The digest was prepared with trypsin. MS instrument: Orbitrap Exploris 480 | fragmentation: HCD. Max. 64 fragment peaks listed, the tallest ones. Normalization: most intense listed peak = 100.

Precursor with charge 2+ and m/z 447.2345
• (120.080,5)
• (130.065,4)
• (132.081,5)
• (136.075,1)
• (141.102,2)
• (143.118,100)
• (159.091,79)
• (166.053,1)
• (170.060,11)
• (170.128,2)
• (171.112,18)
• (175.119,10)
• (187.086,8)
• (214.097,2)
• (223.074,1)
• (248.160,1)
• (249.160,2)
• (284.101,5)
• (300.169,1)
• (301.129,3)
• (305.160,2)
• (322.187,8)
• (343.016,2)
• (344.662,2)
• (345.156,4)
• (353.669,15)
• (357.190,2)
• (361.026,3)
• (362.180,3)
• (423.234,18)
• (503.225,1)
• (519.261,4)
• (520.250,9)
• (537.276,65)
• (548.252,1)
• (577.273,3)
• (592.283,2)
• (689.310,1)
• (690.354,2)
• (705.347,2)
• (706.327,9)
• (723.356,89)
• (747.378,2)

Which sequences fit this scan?
GLWNTFR
Estimated probability: 98%

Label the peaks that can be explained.
a2 = 143.118; y5 = 723.356; imm W = 159.091; y4 = 537.276; b2 = 171.112; y3 = 423.234; y5-NH3(2+) = 353.669; y1 = 175.119; y4-NH3 = 520.250; y5-NH3 = 706.327; y2 = 322.187; imm F = 120.080; y4-H2O = 519.261; int. WN = 301.129; y5(2+) = 362.180; y5-H2O = 705.347; b3 = 357.190; y2-NH3 = 305.160; int. LW = 300.169

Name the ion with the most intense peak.
The ion a2 accounts for m/z 143.118: the first 2 residues (GL), charge 1+, minus CO.

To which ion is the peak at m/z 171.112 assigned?
Assignment for m/z 171.112: b2, i.e. the first 2 residues (GL), charge 1+.